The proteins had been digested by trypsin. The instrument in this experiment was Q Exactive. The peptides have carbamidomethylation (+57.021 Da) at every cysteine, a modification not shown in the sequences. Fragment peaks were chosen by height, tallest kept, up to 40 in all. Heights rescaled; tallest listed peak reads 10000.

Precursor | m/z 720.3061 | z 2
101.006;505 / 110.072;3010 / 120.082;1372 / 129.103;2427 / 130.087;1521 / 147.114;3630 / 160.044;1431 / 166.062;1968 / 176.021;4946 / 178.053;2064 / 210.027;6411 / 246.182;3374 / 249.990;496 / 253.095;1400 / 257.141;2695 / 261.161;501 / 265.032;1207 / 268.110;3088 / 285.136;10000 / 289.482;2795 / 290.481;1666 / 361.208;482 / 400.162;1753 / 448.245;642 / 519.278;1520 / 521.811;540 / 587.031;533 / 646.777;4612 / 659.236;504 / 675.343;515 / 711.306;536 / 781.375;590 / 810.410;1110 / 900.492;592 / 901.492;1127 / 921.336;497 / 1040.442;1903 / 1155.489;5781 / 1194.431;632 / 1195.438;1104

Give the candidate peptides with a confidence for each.
FHDGSDFDASDVK (confidence 0.99)

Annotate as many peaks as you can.
285.136 → b2
1155.489 → y11
646.777 → y12²⁺
147.114 → y1
246.182 → y2
110.072 → immonium H
257.141 → a2
129.103 → y1-H2O
1040.442 → y10
400.162 → b3
130.087 → y1-NH3
519.278 → y5
253.095 → int. HD
120.082 → immonium F
448.245 → y4
1194.431 → b11
781.375 → y7
711.306 → parent-H2O²⁺
659.236 → b6
921.336 → b8
361.208 → y3